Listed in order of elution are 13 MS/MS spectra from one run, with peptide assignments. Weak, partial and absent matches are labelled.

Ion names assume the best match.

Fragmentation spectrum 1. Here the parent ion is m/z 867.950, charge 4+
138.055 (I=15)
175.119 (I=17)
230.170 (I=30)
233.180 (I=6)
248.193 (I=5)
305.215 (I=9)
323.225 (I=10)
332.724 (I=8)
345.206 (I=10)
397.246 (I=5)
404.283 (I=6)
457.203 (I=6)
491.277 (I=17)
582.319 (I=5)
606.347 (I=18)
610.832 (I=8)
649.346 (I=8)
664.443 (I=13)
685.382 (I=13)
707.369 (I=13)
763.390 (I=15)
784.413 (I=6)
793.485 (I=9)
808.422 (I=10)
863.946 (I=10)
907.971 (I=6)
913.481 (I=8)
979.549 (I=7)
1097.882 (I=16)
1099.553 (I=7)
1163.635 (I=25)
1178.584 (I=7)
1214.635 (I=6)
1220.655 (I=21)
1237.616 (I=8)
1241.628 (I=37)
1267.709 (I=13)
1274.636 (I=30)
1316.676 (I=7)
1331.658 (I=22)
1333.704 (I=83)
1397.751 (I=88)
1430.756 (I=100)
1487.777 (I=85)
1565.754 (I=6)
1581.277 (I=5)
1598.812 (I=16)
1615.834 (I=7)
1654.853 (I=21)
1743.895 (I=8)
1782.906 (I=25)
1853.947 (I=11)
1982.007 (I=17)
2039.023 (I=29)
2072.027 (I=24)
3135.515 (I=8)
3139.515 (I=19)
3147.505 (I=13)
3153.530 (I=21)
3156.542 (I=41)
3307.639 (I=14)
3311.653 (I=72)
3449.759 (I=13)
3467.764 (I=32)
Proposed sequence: unidentified

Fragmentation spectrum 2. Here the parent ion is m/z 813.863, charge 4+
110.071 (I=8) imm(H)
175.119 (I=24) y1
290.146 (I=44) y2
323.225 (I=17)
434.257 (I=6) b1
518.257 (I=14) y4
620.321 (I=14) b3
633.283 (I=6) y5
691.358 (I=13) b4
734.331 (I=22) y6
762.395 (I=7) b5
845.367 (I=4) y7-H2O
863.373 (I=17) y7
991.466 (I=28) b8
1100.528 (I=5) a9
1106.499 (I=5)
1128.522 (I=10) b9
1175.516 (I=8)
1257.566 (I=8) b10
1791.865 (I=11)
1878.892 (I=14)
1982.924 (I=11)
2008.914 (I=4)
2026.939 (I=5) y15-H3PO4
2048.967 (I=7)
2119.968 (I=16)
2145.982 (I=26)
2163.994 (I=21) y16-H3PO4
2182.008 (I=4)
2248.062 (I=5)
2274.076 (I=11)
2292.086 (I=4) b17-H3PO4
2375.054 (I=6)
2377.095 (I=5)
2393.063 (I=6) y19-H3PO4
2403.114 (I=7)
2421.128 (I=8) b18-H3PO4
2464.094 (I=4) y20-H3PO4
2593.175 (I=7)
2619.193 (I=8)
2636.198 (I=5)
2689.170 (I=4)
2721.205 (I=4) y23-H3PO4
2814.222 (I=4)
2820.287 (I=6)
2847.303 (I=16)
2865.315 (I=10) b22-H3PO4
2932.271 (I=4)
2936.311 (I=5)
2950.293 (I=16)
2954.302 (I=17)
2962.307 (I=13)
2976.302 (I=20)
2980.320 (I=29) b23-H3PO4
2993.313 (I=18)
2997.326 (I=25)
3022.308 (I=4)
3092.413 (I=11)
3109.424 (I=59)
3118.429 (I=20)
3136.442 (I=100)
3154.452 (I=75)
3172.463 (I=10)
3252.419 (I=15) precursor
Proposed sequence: (tmtpro)-EGEAAGGDHETESTS(ph)DK(tmtpro)ETDIDDR
ID confidence: toss-up, 40%
Alternatives: (tmtpro)-EGEAAGGDHETES(ph)TSDK(tmtpro)ETDIDDR (toss-up, 40%); (tmtpro)-EGEAAGGDHET(ph)ESTSDK(tmtpro)ETDIDDR (long shot, 10%); (tmtpro)-EGEAAGGDHETEST(ph)SDK(tmtpro)ETDIDDR (long shot, 10%)
These differ only in where the modification sits.
Protein match: Phosphatidate cytidylyltransferase 1 (Cds1, O35052)

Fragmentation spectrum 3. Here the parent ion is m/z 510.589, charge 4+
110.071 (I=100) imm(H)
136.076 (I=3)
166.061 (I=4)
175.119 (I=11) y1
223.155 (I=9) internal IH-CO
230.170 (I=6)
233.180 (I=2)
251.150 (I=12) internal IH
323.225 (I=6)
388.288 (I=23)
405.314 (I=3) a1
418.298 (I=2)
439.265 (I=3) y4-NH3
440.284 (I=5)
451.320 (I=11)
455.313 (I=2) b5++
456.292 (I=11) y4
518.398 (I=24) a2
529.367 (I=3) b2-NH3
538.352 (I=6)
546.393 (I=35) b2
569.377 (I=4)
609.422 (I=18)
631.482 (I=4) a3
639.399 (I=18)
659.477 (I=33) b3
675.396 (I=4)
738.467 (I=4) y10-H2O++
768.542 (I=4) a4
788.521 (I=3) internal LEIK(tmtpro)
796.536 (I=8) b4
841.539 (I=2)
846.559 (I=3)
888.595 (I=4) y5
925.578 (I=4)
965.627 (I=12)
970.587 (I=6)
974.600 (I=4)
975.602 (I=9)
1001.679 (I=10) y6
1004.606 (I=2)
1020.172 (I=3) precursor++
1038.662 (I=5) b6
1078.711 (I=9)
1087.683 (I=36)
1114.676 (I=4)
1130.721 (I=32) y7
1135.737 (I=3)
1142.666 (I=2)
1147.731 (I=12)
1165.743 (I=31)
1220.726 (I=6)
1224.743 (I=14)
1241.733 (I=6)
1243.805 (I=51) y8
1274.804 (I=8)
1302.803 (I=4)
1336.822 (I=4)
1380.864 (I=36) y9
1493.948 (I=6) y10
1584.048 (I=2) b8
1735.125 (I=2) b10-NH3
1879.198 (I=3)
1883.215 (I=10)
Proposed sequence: (tmtpro)-KLIHLEIK(tmtpro)PAIR
ID confidence: likely, 75%
Alternatives: K(tmtpro)LIHLEIK(tmtpro)PAIR (long shot, 20%)
These differ only in where the modification sits.
Protein match: Dual specificity mitogen-activated protein kinase kinase 1 (Map2k1, Q01986)

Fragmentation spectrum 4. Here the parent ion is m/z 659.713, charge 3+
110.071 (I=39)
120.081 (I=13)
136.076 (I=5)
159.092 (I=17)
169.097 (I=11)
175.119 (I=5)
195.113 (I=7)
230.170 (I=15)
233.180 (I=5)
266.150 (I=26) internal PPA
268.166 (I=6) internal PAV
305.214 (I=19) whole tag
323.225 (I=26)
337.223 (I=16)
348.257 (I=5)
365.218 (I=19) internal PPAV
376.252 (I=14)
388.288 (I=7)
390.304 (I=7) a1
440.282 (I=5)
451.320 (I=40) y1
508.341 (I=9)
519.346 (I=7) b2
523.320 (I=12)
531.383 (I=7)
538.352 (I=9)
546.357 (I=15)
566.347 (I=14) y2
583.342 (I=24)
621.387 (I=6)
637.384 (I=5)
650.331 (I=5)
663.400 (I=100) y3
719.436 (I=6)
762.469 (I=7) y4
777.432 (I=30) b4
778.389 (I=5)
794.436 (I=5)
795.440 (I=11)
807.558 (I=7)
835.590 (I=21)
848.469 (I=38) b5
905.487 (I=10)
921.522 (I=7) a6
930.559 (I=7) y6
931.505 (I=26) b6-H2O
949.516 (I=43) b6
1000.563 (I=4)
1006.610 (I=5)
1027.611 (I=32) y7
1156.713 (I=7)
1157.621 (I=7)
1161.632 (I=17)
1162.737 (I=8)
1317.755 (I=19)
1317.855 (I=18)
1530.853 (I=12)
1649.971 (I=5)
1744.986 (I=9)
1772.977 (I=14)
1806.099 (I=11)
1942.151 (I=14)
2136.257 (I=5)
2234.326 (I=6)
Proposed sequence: (tmtpro)-ITEEATPPAVPDK(tmtpro) picked at isotope +1
ID confidence: near certain, 99%
Chemical formula: C76[13C]14H148N16[15N]4O28 | Bonds covered: 9 of 12 | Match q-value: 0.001 | Protein match: Nucleoporin 214 (Nup214, D4ACK1)

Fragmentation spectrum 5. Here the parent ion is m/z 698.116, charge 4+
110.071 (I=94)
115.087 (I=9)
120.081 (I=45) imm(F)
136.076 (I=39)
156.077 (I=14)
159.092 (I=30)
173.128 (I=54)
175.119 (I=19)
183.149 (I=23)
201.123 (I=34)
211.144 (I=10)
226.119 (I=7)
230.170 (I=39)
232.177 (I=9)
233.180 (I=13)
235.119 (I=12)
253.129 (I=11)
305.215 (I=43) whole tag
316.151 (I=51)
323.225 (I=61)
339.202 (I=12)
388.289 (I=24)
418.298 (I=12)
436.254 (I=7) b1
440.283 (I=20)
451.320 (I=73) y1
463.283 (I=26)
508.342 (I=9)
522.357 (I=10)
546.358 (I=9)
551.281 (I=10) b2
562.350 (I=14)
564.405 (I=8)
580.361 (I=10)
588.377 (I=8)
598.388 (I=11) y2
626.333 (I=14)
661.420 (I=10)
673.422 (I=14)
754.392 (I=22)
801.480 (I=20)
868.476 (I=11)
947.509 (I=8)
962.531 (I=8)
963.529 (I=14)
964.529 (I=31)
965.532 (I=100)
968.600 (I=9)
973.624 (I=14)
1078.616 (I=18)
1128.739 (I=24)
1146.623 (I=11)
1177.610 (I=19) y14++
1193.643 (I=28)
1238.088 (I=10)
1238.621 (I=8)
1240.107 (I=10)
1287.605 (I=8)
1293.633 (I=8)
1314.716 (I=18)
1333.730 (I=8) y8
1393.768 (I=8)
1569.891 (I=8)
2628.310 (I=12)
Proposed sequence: (tmtpro)-MDQDK(tmtpro)DDQITLEEFK(tmtpro), carrying a sodium ion in place of a proton (+21.982 Da) at an undetermined site
ID confidence: long shot, 35%

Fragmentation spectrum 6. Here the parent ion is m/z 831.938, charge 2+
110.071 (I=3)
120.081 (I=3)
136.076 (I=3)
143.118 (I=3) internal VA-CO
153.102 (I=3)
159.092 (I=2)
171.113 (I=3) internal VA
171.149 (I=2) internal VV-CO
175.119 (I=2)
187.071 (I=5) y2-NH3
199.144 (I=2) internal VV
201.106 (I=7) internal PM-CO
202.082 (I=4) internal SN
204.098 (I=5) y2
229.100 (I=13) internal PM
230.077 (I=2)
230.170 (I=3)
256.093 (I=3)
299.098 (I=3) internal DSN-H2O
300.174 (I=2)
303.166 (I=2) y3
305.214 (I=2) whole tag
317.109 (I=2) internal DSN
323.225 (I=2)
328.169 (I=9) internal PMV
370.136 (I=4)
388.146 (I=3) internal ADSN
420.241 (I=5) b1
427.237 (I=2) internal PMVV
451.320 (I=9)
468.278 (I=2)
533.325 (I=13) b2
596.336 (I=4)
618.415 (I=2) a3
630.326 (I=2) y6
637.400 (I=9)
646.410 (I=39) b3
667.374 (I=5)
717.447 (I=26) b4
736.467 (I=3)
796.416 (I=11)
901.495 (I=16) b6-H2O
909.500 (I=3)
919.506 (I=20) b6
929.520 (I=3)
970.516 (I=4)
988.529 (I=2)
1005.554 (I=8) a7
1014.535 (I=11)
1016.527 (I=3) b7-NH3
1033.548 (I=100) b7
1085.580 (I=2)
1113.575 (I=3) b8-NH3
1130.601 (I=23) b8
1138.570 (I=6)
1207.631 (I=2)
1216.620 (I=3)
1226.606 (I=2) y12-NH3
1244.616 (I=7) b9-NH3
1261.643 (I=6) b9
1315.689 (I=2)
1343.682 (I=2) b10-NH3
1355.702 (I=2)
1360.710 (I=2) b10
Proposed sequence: (tmtpro)-DLIADSNPMVVAN
ID confidence: near certain, 99%
Chemical formula: C65[13C]7H120N16[15N]2O24S | Bonds covered: 10 of 12 | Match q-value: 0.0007 | Protein match: AP-2 complex subunit beta (Ap2b1, P62944)

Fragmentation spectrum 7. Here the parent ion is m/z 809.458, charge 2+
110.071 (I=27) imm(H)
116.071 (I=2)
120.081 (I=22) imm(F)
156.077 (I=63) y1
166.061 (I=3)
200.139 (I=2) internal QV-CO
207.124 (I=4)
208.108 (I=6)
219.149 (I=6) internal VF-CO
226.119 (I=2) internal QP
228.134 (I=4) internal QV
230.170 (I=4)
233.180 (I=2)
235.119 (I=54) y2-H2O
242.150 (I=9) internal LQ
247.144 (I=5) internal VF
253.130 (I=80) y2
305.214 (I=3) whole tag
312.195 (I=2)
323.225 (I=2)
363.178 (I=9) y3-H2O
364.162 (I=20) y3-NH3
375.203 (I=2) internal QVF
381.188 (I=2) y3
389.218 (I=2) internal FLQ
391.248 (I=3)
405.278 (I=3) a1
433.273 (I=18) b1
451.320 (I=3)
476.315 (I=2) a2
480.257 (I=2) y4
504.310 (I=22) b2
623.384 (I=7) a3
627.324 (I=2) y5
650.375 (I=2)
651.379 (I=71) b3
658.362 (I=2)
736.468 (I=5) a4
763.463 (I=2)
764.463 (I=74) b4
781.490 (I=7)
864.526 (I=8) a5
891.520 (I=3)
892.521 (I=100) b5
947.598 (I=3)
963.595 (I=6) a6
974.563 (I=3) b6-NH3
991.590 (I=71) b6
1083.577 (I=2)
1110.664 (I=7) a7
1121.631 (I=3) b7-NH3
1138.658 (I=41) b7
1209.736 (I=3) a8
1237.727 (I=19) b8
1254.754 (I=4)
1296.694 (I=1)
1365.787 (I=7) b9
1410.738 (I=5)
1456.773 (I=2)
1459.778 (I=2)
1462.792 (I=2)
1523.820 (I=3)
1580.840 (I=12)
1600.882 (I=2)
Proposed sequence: (tmtpro)-QAFLQVFVQPH
ID confidence: near certain, 99%
Chemical formula: C71[13C]7H117N17[15N]2O18 | Bonds covered: 10 of 10 | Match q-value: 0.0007 | Protein match: Neural cell adhesion molecule 2 (Ncam2, Q6RKB3)

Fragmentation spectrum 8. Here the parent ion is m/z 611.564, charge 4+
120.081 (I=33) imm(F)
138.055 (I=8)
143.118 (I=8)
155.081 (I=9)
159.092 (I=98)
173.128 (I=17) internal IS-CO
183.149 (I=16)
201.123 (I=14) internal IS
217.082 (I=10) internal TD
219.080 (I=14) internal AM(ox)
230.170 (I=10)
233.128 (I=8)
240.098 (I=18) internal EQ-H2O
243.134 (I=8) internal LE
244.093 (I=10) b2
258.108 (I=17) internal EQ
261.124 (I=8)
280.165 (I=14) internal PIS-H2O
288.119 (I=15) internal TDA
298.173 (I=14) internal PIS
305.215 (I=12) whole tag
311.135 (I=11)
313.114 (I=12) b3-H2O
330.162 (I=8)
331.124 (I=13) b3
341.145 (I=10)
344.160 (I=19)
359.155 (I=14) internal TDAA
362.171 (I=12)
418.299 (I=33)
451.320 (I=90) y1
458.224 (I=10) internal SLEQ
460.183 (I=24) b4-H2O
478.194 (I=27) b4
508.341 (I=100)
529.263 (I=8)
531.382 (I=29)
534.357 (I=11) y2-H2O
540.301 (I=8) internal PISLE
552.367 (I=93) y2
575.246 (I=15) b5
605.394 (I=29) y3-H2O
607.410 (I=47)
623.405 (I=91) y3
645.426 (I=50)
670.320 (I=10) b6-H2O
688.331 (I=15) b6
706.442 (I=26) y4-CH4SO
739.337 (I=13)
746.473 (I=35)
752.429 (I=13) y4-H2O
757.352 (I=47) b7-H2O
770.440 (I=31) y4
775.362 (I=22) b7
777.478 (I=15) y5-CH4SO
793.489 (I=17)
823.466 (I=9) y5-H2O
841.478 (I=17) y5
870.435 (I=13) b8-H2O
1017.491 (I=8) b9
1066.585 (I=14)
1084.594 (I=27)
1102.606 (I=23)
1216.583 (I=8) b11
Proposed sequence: QDSFPISLEQAVTDAAM(ox)ATK(tmtpro)
ID confidence: near certain, 99%
Chemical formula: C99[13C]7H172N24[15N]2O37S | Bonds covered: 13 of 19 | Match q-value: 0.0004 | Protein match: Microtubule-associated protein 2 (Map2, P15146)

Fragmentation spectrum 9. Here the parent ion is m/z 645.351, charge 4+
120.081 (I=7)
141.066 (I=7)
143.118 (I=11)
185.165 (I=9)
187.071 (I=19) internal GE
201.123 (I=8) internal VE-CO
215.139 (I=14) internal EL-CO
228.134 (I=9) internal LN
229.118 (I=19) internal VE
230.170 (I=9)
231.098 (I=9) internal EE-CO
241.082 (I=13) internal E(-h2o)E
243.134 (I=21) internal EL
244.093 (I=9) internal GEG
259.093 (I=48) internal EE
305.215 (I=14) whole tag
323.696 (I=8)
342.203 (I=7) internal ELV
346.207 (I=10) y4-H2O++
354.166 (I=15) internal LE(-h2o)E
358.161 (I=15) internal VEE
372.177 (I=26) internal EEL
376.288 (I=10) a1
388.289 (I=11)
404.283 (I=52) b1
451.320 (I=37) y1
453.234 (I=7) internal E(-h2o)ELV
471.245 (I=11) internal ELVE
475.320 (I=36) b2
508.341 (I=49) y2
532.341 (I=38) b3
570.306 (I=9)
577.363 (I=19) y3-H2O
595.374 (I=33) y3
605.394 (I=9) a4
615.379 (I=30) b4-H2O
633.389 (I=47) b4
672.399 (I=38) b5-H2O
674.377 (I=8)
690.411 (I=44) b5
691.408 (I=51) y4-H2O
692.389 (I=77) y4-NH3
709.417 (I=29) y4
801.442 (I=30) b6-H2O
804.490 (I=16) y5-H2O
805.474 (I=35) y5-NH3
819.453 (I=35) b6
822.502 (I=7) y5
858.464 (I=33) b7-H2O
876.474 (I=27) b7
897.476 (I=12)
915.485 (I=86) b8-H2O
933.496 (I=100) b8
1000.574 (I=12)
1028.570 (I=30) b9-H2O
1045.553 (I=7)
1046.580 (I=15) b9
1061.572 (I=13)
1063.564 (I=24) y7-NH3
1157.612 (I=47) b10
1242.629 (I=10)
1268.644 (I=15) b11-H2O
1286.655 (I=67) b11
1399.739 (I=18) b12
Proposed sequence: (tmtpro)-VAGTGEGGLE(-h2o)ELVEELNSGK(tmtpro)
ID confidence: likely, 75%
Alternatives: (tmtpro)-VAGTGEGGLEE(-h2o)LVEELNSGK(tmtpro) (long shot, 10%); (tmtpro)-VAGTGE(-h2o)GGLEELVEELNSGK(tmtpro) (long shot, 5%)
These differ only in where the modification sits.
Protein match: Drebrin-like protein (Dbnl, Q9JHL4)

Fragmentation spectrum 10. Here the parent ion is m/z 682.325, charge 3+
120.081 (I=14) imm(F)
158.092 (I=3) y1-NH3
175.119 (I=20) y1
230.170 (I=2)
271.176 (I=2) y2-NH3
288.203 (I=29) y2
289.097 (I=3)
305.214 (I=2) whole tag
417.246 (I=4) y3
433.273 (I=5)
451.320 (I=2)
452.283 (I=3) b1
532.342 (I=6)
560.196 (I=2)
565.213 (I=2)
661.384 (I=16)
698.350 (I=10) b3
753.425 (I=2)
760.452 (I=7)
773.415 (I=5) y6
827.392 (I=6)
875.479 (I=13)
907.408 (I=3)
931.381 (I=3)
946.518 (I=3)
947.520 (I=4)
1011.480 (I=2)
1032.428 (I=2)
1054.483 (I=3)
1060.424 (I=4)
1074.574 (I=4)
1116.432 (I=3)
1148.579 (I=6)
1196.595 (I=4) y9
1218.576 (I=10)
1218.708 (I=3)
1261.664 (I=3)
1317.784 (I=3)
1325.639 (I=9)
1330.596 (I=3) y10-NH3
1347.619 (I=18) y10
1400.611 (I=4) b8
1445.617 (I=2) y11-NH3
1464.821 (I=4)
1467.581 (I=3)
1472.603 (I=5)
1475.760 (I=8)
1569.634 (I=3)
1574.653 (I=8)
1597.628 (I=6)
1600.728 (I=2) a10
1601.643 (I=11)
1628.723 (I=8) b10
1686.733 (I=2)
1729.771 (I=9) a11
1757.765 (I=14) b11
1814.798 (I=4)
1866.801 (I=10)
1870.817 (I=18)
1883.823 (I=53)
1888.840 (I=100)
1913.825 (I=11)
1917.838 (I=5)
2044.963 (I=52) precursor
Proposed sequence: (tmtpro)-FMDEFFEQVEEIR and a sodium ion in place of a proton (+21.982 Da), position not fixed by the fragments
ID confidence: very likely, 90%

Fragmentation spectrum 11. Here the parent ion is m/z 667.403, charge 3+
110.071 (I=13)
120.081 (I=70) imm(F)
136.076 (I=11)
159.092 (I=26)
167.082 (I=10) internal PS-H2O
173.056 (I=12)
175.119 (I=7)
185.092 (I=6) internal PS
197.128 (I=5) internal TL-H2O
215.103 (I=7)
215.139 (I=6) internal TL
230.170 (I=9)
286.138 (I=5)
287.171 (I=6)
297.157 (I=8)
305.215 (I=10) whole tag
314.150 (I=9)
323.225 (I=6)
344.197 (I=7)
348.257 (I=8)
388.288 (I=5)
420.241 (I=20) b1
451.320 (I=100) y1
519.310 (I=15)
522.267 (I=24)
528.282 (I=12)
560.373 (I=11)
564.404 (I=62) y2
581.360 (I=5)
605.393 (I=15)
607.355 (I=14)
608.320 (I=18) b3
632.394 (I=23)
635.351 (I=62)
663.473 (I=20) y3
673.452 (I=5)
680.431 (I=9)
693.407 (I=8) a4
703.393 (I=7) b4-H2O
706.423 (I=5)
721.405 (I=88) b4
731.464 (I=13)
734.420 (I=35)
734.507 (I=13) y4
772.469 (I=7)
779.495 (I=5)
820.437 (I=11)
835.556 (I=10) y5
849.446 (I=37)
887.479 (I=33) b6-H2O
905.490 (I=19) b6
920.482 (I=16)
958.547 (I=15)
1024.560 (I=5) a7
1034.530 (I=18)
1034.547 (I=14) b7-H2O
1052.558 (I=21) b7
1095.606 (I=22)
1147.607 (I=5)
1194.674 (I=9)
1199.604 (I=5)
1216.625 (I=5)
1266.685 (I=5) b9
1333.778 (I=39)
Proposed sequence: (tmtpro)-N(deam)STLPSFLTAVLK(tmtpro)
ID confidence: near certain, 99%
Chemical formula: C80[13C]14H156N16[15N]4O26 | Bonds covered: 10 of 12 | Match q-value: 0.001 | Protein match: Huntingtin (Htt, P51111)

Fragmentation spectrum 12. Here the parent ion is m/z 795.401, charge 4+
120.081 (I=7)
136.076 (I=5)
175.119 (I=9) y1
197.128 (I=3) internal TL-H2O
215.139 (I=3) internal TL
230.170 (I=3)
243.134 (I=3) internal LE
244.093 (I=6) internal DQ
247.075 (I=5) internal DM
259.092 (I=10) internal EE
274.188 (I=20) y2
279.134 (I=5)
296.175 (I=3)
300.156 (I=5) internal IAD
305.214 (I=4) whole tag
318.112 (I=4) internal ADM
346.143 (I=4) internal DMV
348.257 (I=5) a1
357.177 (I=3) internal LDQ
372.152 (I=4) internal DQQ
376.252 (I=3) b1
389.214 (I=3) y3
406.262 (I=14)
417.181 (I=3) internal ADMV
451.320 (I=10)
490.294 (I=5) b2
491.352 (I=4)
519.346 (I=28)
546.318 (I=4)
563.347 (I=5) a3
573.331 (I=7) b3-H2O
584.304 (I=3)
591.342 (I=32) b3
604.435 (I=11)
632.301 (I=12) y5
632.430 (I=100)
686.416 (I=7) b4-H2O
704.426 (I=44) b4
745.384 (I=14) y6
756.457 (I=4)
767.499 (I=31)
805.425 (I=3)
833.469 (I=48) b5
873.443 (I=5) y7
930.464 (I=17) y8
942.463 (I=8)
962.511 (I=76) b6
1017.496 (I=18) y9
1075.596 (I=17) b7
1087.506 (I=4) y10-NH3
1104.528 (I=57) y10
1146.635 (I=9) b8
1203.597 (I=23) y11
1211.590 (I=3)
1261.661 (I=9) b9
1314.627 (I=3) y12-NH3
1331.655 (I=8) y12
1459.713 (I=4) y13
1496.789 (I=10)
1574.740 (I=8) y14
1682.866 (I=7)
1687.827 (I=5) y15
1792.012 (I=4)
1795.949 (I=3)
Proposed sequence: (tmtpro)-ANTLEEIADMVLDQQVSSGQLNEDVR
ID confidence: near certain, 99%
Chemical formula: C126[13C]7H221N35[15N]2O50S | Bonds covered: 23 of 25 | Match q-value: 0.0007 | Protein match: Sodium-driven chloride bicarbonate exchanger (Slc4a10, Q80ZA5)

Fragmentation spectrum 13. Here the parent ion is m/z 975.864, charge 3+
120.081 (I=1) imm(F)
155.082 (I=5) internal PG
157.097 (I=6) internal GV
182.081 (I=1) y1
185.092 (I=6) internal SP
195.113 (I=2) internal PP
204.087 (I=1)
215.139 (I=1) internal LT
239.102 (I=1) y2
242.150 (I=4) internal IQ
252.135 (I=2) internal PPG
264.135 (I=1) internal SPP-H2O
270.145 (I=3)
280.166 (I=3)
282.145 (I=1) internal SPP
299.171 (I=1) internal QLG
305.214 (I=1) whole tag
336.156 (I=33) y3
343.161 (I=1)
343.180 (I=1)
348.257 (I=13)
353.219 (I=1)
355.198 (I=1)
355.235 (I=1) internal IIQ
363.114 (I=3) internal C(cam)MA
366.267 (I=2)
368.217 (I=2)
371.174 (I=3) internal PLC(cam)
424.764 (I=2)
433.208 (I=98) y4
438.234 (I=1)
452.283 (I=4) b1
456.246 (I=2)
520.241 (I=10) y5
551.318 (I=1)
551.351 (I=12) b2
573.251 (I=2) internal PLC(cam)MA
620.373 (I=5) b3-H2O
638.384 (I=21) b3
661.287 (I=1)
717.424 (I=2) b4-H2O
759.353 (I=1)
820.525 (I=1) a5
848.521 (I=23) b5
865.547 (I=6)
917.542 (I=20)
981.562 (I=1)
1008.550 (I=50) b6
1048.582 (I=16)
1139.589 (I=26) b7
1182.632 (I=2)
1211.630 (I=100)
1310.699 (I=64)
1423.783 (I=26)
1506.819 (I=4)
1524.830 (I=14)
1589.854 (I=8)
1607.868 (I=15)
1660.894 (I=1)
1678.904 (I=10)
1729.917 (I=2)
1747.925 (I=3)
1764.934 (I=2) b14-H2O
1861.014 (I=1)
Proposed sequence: (tmtpro)-FVSPLC(cam)MAVLTTASIIQLGVSPPGY
ID confidence: very likely, 90%
Chemical formula: C128[13C]7H218N28[15N]2O37S2 | Bonds covered: 11 of 24 | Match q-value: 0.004 | Protein match: Sodium-dependent neutral amino acid transporter SLC6A17 (Slc6a17, P31662)

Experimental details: Taxonomy: Rattus norvegicus. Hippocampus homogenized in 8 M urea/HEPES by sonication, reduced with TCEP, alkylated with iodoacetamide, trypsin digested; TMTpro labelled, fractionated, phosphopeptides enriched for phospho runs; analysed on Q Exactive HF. Experimental condition: material: hippocampus; time: young adult (8 weeks old at start); tmt mix: ethanol gavage and water gavage rats; fraction: 19. Proteins were subjected to digestion with trypsin. The instrument was Q Exactive HF.